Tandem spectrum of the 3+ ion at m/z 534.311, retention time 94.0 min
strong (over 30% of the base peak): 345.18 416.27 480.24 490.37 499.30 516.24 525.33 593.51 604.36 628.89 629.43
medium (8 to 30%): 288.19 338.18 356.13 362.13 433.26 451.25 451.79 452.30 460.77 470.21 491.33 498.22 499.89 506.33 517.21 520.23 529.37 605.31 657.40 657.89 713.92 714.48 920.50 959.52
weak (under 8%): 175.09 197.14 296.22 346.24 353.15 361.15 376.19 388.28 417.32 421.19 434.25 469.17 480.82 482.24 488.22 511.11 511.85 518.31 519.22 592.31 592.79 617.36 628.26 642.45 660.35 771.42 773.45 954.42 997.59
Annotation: 175.09 is y1 +R, 288.19 is y2 +I, 345.18 is y3 +G, 416.27 is y4 +A, 529.37 is y5 +L, 642.45 is y6 +L, 771.42 is y7 +E, 451.25 is y8^2 +E, 997.59 is y9 +P, 499.30 is y9^2, 604.36 is b3 +(tmtpro)-DAL, 959.52 is b6 +PEE, 480.24 is b6^2, 593.51 is b8^2 +LL, 628.89 is b9^2 +A, 657.40 is b10^2 +G, 713.92 is b11^2 +I, 417.32 is y4 iso1, 605.31 is b3 iso1
Rank 1: (tmtpro)-DALPEELLAGIR
Probability correct: 99%
Alternative assignments: none
Chemical formula: C65[13C]7H122N16[15N]2O22 | Theoretical neutral mass: 1599.9157 Da | Explained intensity: 53% | Cleavages seen: 9 of 11 | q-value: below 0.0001 | Species: Streptomyces formicae | Neutral mass: 1599.911 Da | Residues the ladder does not order: D1-L3

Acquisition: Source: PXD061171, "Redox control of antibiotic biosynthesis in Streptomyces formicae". Sample source (organism): Streptomyces formicae. The sample: material: whole-cell biomass; medium: SFM agar; time: 5 days growth. Digestion enzyme: trypsin. The spectra come from Orbitrap Eclipse, and fragmentation was by CID. Fragment masses are of low resolution, good to about 0.5 m/z.